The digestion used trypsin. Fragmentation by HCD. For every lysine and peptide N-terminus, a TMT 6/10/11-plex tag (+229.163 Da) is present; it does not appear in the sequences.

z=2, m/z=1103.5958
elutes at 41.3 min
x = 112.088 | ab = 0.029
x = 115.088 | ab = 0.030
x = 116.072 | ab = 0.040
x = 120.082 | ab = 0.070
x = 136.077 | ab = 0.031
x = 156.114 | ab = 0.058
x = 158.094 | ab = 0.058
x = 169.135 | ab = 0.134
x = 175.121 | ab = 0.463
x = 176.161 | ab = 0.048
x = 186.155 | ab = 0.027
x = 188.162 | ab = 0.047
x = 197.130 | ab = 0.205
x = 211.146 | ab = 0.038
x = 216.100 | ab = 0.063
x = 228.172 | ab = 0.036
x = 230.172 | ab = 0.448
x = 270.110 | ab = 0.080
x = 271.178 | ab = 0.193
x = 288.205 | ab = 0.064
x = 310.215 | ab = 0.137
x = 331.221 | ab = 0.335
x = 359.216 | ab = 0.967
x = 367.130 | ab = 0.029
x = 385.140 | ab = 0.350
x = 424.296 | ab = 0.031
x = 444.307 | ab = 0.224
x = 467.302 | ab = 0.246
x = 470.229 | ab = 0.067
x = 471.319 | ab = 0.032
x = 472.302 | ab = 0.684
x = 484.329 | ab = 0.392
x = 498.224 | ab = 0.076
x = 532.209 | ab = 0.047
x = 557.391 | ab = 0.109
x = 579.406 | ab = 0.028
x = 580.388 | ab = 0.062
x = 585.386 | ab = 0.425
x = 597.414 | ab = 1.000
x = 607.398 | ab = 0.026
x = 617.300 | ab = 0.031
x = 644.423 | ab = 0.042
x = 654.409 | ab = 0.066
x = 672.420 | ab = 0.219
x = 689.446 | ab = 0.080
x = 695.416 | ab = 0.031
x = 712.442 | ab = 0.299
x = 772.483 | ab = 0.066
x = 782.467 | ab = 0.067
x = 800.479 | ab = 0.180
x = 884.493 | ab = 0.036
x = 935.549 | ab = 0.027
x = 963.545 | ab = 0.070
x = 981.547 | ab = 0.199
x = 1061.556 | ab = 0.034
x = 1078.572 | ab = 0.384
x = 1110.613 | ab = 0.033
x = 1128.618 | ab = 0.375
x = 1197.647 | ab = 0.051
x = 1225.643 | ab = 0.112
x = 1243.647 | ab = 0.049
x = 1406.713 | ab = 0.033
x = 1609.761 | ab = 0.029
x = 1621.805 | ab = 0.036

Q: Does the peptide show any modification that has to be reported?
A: Modifications to report: none.

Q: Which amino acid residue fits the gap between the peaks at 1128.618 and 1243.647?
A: Subtraction gives 115.029, which matches the residue mass of aspartate (D) (115.027).

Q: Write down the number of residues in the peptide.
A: A total of 17 residues.

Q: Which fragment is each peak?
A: y1 +R (175.12), y2 +I (288.21), y4 +PV (484.33), y5 +I (597.41), y6 +D (712.44), y8 +GD (884.49), y9 +P (981.55), y10 +F (1128.62), y11 +D (1243.65), y12 +Y (1406.71), y14 +SQ (1621.81), b1 +E (359.22), b2 +L (472.30), b3 +L (585.39), b4 +S (672.42), b5 +Q (800.48), b6 +Y (963.55), b7 +D (1078.57), b8 +F (1225.64), b12 (1609.76), y1-NH3 (158.09), y2-NH3 (271.18), y4-NH3 (467.30), y5-NH3 (580.39), y6-NH3 (695.42), y10-H2O (1110.61), b4-H2O (654.41), b5-H2O (782.47), b7-NH3 (1061.56), a1 (331.22), a2 (444.31), a3 (557.39), a4 (644.42), a5 (772.48), a6 (935.55), a8 (1197.65), int(PV-CO) (169.14), int(PV) (197.13), int(IP) (211.15), int(SQ) (216.10), int(PGD) (270.11), int(IPV) (310.22), int(PGDD) (385.14), int(PGDDI) (498.22), imm R-NH3 (112.09), imm F (120.08), imm Y (136.08), whole tag (230.17)

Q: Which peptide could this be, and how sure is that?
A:
1. ELLSQYDFPGDDIPVIR [confident]

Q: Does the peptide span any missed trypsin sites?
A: The peptide contains none.

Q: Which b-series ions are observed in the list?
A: b1, b2, b3, b4, b5, b6, b7, b8 and b12.

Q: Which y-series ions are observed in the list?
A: y1, y2, y4, y5, y6, y8, y9, y10, y11, y12 and y14.

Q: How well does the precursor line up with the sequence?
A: The calculated m/z is 1103.5833, so the error is +11.3 ppm.